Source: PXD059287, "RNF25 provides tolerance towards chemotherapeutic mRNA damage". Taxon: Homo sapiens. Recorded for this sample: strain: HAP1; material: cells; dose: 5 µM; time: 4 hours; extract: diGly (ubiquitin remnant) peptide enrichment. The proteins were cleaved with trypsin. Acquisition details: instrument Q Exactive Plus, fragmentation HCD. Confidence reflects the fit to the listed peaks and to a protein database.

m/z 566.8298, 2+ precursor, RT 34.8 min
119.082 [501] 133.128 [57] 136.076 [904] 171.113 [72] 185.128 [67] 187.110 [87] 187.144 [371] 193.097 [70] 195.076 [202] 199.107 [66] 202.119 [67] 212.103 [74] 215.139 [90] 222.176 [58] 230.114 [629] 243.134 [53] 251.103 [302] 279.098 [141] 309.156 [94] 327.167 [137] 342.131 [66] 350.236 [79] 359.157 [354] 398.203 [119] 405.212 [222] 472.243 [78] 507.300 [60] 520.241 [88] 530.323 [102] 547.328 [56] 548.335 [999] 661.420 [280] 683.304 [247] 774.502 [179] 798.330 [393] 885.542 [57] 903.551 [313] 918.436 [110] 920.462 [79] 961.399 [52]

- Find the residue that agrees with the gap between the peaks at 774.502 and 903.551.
  Observed 129.049, residue mass 129.043, matched to glutamate (E).

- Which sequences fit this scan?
  TQEIIPTQAK(+4.03) [99%]

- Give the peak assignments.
  y1-H2O+ (133.128) | int PT-CO (171.113) | int PT (199.107) | a2+ (202.119) | b2-H2O+ (212.103) | int EI-CO (215.139) | y2+ (222.176) | b2+ (230.114) | int EI (243.134) | int PTQ-H2O (309.156) | int PTQ (327.167) | b3-NH3+ (342.131) | y3+ (350.236) | b3+ (359.157) | int PTQA (398.203) | b4+ (472.243) | y9-H2O++ (507.300) | y5-H2O+ (530.323) | y5+ (548.335) | y6+ (661.420) | y7+ (774.502) | y8-H2O+ (885.542) | y8+ (903.551)

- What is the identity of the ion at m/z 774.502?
  The peak at m/z 774.502 belongs to y7+, i.e. the last 7 residues (IIPTQAK), charge 1+.

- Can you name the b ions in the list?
  b2, b3 and b4.

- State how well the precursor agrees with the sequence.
  The expected m/z is 566.8291, making the error +1.1 ppm.